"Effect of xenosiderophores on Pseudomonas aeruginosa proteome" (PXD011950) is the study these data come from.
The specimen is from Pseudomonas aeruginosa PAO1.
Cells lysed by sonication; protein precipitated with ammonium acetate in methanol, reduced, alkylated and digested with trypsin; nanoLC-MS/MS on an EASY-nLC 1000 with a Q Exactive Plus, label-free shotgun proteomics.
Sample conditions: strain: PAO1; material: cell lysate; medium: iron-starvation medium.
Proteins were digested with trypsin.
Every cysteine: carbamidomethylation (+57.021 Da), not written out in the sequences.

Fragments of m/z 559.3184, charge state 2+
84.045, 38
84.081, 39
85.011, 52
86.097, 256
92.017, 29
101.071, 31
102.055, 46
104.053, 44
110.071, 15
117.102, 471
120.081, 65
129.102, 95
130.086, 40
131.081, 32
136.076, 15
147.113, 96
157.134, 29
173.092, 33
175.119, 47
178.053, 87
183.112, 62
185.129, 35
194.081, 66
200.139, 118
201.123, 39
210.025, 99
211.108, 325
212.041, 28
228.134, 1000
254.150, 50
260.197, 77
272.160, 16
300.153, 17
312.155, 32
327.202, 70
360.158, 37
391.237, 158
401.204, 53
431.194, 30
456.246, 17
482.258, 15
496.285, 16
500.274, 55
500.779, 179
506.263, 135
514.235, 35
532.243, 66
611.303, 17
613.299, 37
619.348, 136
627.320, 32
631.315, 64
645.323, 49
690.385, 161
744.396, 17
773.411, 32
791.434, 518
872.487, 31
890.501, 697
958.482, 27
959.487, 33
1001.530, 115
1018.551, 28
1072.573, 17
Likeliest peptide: VQVTALDMLK
Confidence: almost certain
Modifications: none; Molecular formula: C49H88N12O15S; Calculated mass: 1116.6213 Da; Share of listed intensity explained: 75%; Bonds covered: 9 of 9; Stretches of unproven order: none
Interpreted peaks: 84.05 [imm(Q-NH3)], 84.08 [imm(K-NH3)], 86.10 [imm(L/I)], 101.07 [imm(Q)], 104.05 [imm(M)], 129.10 [y1-H2O], 130.09 [y1-NH3], 147.11 [y1], 157.13 [int AL-CO], 173.09 [int TA], 183.11 [int VT-H2O], 185.13 [int AL], 200.14 [a2], 201.12 [int VT], 211.11 [b2-NH3], 228.13 [b2], 254.15 [int VTA-H2O], 260.20 [y2], 272.16 [int VTA], 300.15 [int ALD], 327.20 [b3], 360.16 [int LDM], 391.24 [y3], 401.20 [int TALD], 431.19 [int ALDM], 482.26 [b5-NH3], 500.78 [y9-H2O++], 506.26 [y4], 619.35 [y5], 690.39 [y6], 791.43 [y7], 872.49 [y8-H2O], 890.50 [y8], 1001.53 [y9-NH3], 1018.55 [y9]